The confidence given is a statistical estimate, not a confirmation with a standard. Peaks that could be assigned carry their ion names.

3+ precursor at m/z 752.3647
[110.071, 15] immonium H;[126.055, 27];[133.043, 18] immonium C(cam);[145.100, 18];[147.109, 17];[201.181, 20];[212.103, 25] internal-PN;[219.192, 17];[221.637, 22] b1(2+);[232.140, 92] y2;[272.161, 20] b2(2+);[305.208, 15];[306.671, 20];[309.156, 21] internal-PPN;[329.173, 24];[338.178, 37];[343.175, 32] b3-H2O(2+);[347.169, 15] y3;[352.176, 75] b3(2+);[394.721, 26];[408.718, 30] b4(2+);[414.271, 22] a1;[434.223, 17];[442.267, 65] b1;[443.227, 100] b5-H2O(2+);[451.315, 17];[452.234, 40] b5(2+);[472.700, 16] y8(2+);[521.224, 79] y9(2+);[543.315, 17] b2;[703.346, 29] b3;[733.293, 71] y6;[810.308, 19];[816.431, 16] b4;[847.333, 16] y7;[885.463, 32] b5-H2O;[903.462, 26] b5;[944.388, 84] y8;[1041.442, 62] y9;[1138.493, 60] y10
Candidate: [iTRAQ8plex]-HTC[Carbamidomethyl]ISITPPPNPC[Carbamidomethyl]EN[Deamidated]GR (99%)
PTMs: an iTRAQ 8-plex tag on the N-terminus, carbamidomethylation on C3, carbamidomethylation on C13 and deamidation on N15
Monoisotopic mass: 2254.0777 Da
Matched intensity: 80%
Observed mass: 2254.072 Da
Stretches of unproven order: I6-T7, P12-E14, G16-R17

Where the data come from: Taxonomy: Capra hircus. Experimental condition: strain: Anhui white goat; material: ovary; itraq mix: prepubertal and pubertal ovaries. The proteins were cleaved with trypsin. The data come from Q Exactive HF.